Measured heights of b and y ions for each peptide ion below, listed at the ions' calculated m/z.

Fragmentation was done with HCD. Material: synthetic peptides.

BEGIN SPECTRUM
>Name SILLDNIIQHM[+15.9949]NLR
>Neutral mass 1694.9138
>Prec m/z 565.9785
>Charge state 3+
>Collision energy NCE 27
mz | norm. int. | annotation
:--- | :--- | :---
748.4061 | 100 | y12^2
691.8641 | 48 | y11^2
635.3221 | 40 | y10^2
201.1234 | 31 | b2
577.8086 | 12 | y9^2
314.2074 | 10 | b3
814.3988 | 6 | y6
927.4829 | 6 | y7
686.3403 | 5 | y5
464.2451 | 3 | y7^2
175.1190 | 2 | y1
520.7871 | 2 | y8^2
549.2814 | 2 | y4
402.2459 | 1 | y3
END SPECTRUM

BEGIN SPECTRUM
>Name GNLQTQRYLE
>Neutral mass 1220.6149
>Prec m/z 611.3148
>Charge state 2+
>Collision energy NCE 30
mz | norm. int. | annotation
:--- | :--- | :---
809.4152 | 100 | y6
172.0717 | 62 | b2
937.4738 | 52 | y7
285.1557 | 29 | b3
708.3675 | 29 | y5
148.0604 | 22 | y1
961.4850 | 21 | b8
580.3090 | 20 | y4
798.4217 | 19 | b7
261.1445 | 18 | y2
1050.5579 | 11 | y8
1074.5691 | 10 | b9
399.7145 | 8 | b7^2
481.2462 | 7 | b8^2
413.2143 | 4 | b4
514.2620 | 4 | b5
525.7825 | 4 | y8^2
424.2078 | 3 | y3
469.2405 | 3 | y7^2
END SPECTRUM

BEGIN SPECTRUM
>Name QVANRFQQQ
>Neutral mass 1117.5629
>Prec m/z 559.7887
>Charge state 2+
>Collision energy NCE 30
mz | norm. int. | annotation
:--- | :--- | :---
891.4431 | 100 | y7
147.0764 | 52 | y1
228.1343 | 24 | b2
844.4424 | 22 | b7
820.4060 | 21 | y6
275.1350 | 18 | y2
972.5010 | 13 | b8
486.7541 | 8 | b8^2
706.3631 | 8 | y5
716.3839 | 8 | b6
990.5115 | 7 | y8
569.3154 | 6 | b5
299.1714 | 5 | b3
358.6956 | 4 | b6^2
422.7249 | 4 | b7^2
550.2620 | 3 | y4
403.1936 | 2 | y3
446.2252 | 2 | y7^2
END SPECTRUM

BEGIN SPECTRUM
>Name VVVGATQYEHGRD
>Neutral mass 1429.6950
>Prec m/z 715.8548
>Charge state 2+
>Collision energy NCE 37
mz | norm. int. | annotation
:--- | :--- | :---
199.1441 | 100 | b2
1133.4971 | 84 | y10
1232.5654 | 63 | y11
776.3322 | 47 | y6
484.2263 | 46 | y4
1005.4385 | 41 | y8
904.3907 | 25 | y7
347.1674 | 23 | y3
613.2689 | 23 | y5
1076.4756 | 19 | y9
616.7864 | 18 | y11^2
567.2521 | 15 | y10^2
503.2229 | 13 | y8^2
355.2340 | 7 | b4
538.7414 | 6 | y9^2
298.2125 | 4 | b3
290.1459 | 3 | y2
426.2711 | 3 | b5
END SPECTRUM

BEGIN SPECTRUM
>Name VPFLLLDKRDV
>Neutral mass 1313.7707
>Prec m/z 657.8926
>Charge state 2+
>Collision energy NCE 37
mz | norm. int. | annotation
:--- | :--- | :---
517.3093 | 100 | y4
858.5043 | 58 | y7
971.5884 | 50 | y8
1118.6569 | 45 | y9
745.4203 | 39 | y6
197.1284 | 24 | b2
632.3362 | 18 | y5
608.3585 | 15 | y10^2
344.1969 | 12 | b3
457.2809 | 8 | b4
1215.7096 | 8 | y10
389.2143 | 6 | y3
429.7558 | 5 | y7^2
486.2979 | 5 | y8^2
559.8320 | 5 | y9^2
373.2138 | 2 | y6^2
END SPECTRUM

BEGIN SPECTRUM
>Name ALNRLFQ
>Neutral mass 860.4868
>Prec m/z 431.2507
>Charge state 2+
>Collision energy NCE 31
mz | norm. int. | annotation
:--- | :--- | :---
677.3729 | 100 | y5
147.0764 | 36 | y1
455.2725 | 29 | b4
568.3566 | 18 | b5
715.4250 | 17 | b6
790.4570 | 14 | y6
185.1284 | 12 | b2
294.1448 | 12 | y2
563.3300 | 7 | y4
228.1399 | 4 | b4^2
299.1714 | 2 | b3
END SPECTRUM

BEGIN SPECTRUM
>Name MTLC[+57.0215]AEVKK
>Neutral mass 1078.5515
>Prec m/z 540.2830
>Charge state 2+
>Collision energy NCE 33
mz | norm. int. | annotation
:--- | :--- | :---
734.3865 | 100 | y6
847.4706 | 96 | y7
948.5182 | 60 | y8
233.0954 | 43 | b2
574.3559 | 37 | y5
147.1128 | 35 | y1
275.2078 | 26 | y2
424.2390 | 20 | y7^2
374.2762 | 18 | y3
474.7628 | 16 | y8^2
503.3188 | 11 | y4
367.6969 | 10 | y6^2
346.1795 | 4 | b3
577.2473 | 2 | b5
706.2899 | 2 | b6
END SPECTRUM